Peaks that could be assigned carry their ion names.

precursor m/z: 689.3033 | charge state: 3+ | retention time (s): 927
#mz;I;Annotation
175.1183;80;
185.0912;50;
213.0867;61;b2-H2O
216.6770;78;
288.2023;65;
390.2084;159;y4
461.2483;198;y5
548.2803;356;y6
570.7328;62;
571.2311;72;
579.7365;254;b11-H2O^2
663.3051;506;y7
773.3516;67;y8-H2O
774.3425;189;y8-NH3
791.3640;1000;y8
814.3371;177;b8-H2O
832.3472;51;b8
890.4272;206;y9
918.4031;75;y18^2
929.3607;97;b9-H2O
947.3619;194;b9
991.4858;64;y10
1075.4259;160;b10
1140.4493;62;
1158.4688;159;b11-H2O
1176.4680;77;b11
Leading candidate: ETGDRDSADQTVQDSAGARS (confidence 99%)
Mods: none
Formula: C78H128N28O38
Monoisotopic mass: 2064.8944 Da
Explained intensity: 90%
Backbone bonds with an ion: 10 of 19
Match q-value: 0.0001
Protein match: Lipopolysaccharide assembly protein A domain-containing protein (FRAAL6572, Q0RBJ0)
Residues: 267-286
Neutral mass: 2064.888 Da

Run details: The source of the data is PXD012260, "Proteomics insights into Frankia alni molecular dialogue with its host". The analysed material came from Frankia alni ACN14a. Recorded for this sample: strain: ACN14a. The proteins underwent trypsin digestion. Mass spectrometer used: Q Exactive.